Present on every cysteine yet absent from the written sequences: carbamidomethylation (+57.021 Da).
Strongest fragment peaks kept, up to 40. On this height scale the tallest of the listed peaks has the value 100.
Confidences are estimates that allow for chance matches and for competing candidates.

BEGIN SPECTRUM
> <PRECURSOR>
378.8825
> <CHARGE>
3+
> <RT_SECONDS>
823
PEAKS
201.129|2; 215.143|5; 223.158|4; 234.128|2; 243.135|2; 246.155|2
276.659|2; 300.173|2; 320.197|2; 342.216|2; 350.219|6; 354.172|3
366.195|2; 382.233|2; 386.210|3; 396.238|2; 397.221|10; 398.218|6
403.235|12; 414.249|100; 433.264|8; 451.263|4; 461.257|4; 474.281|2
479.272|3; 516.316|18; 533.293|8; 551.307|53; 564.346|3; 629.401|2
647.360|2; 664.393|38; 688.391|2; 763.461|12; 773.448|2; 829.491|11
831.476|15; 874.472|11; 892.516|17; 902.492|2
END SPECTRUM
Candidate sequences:
1. ELEVIHPAAR: almost certain
Elemental formula: C50H83N15O15 | Calculated monoisotopic mass: 1133.6193 Da | Precursor mass error: +5.6 ppm | Explained intensity: 66% | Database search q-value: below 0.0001 | Observed mass: 1133.626 Da
Fragment annotation:
246.16: y2
414.25: y4
551.31: y5
664.39: y6
763.46: y7
382.23: y7++
892.52: y8
243.14: b2
396.24: y4-H2O
397.22: y4-NH3
647.36: y6-NH3
354.17: b3-H2O
215.14: a2
350.22: internal-VIH

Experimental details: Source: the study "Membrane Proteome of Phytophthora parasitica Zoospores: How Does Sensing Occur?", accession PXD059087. Sample source (organism): Phytophthora nicotianae. The proteins had been digested by trypsin. MS used: timsTOF Pro.